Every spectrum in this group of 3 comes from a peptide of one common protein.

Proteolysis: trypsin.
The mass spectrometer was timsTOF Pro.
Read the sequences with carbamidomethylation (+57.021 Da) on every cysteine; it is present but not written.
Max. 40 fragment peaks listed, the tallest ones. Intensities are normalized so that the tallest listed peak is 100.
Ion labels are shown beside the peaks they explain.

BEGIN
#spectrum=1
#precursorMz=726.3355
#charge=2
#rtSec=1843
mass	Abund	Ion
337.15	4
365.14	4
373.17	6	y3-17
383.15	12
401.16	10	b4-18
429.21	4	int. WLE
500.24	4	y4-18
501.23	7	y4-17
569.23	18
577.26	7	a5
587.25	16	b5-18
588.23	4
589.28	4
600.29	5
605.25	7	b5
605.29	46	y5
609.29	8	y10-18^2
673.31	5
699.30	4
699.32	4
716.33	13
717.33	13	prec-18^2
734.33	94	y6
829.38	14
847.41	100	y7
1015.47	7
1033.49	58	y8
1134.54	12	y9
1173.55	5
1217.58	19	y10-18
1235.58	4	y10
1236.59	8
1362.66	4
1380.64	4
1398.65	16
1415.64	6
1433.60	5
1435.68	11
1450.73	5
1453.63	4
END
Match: ESTTWLESQQDK - 99%

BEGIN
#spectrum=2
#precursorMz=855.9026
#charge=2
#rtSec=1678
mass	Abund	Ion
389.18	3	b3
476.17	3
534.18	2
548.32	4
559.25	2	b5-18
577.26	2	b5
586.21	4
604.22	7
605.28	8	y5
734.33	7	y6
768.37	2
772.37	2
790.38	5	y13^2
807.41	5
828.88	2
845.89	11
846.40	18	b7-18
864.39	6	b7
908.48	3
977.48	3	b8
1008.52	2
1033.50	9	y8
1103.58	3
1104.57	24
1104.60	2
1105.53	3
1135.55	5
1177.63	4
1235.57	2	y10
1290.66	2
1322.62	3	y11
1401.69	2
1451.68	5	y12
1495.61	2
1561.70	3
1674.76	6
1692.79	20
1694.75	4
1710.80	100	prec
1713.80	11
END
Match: MKESTTWLESQQDK - 99%

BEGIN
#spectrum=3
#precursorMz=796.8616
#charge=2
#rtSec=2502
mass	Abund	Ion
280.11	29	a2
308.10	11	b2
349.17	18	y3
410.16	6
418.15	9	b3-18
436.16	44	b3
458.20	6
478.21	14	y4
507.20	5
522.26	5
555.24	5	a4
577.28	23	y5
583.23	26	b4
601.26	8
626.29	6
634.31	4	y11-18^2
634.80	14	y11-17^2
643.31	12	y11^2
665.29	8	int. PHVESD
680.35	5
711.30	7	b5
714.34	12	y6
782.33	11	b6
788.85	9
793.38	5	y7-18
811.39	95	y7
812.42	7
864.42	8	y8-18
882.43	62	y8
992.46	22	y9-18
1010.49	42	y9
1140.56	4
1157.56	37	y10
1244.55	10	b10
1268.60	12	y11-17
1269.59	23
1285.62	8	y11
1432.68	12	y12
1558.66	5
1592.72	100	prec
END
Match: CFQFQAPHVESDK - 99%

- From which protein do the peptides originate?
  Alpha-2-macroglobulin-like (LOC115206174, A0A673Y1I8, Salmo trutta).

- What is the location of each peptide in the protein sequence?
  CFQFQAPHVESDK (85-97), MKESTTWLESQQDK (1077-1090), ESTTWLESQQDK (1079-1090).

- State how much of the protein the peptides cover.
  They cover 27 of 1464 residues (2%).